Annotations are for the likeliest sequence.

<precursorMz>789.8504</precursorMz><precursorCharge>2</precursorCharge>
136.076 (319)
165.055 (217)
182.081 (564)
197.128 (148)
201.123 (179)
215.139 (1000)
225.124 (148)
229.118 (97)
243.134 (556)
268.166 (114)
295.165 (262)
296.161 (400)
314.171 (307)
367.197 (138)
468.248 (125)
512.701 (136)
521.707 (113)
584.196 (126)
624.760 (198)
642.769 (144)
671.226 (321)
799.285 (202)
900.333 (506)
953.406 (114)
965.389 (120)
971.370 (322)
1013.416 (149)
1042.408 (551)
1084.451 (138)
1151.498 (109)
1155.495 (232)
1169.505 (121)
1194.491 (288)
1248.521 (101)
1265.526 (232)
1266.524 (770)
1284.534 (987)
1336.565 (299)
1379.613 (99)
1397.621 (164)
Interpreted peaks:
182.08  y(1) +Y
295.17  y(2) +L
965.39  y(8)
1194.49  y(10) +TQ
1265.53  y(11) +A
1336.57  y(12) +A
243.13  b(2) +EL
314.17  b(3) +A
1169.51  b(11)
1284.53  b(12) +D
642.77  b(12)^2+
1397.62  b(13) +L
624.76  y(11)-NH3^2+
225.12  b(2)-H2O
296.16  b(3)-H2O
367.20  b(4)-H2O
468.25  b(5)-H2O
1151.50  b(11)-H2O
1266.52  b(12)-H2O
1379.61  b(13)-H2O
215.14  a(2)
201.12  DL-CO internal
229.12  DL internal
136.08  imm. Y
Leading candidate: ELAATQSHDSEDLY
Chance of being right: 99%
Other possibilities: none close
Elemental formula: C66H99N17O28
Calculated monoisotopic mass: 1577.6845 Da
Intensity explained: 69%
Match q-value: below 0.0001
Neutral mass: 1577.686 Da

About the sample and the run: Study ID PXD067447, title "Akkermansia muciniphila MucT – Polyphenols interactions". The sample under study is from Akkermansia muciniphila ATCC BAA-835. Conditions of this sample: strain: MucT (ATCC BAA-835); material: cells; medium: basal medium; treatment: vehicle control; time: 21 h. Enzyme: trypsin. Instrument: Orbitrap Exploris 480, HCD.